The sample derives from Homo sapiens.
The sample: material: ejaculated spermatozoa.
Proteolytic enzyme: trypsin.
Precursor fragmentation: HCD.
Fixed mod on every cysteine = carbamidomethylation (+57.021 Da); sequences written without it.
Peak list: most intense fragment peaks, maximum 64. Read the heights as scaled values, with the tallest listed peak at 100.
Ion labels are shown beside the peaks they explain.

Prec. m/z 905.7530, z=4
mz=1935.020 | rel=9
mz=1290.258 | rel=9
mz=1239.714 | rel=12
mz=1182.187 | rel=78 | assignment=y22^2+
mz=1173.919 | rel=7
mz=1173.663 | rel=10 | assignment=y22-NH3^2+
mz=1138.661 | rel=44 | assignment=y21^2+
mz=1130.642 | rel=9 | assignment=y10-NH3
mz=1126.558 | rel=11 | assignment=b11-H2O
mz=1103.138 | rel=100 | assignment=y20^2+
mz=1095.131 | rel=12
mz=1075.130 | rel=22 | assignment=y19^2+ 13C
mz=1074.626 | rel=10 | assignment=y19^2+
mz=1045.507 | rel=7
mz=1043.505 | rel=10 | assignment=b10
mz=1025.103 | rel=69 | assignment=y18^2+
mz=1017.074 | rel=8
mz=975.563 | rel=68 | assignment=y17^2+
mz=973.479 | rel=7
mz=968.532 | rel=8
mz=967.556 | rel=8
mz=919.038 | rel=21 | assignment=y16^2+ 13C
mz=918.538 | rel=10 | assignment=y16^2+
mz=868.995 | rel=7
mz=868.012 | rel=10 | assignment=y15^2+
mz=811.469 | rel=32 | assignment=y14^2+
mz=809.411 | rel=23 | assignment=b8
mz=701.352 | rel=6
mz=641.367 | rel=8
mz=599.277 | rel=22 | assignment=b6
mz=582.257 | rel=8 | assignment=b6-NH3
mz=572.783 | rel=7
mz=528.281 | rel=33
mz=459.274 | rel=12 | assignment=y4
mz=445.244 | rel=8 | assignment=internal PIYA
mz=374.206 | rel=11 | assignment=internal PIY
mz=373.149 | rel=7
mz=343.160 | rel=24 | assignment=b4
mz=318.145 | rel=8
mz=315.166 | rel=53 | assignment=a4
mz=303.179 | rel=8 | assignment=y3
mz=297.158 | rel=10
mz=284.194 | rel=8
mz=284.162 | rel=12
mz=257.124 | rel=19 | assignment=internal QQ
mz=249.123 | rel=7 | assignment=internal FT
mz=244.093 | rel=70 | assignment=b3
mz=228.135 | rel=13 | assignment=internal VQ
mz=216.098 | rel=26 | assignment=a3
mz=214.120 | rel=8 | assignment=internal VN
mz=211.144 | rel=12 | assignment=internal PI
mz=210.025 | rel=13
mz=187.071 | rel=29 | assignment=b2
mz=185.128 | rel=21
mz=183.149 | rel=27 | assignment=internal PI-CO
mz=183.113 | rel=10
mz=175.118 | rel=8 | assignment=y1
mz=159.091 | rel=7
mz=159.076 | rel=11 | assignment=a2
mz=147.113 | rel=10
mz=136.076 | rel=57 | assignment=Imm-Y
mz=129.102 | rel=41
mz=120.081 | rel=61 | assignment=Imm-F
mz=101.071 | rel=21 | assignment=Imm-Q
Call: DAGVQQPIYATISAGVVNTIFTLLSLFLVERAGR - firm
Modifications: none; Elemental formula: C165H267N43O48; Error: +1.5 ppm; From protein: Solute carrier family 2, facilitated glucose transporter member 14 (SLC2A14, Q8TDB8); Species: Homo sapiens; Neutral mass: 3618.983 Da; Order taken from the database: D1-A2, P7-I8, Y9-A10, T11-I12, F21-E30, A32-G33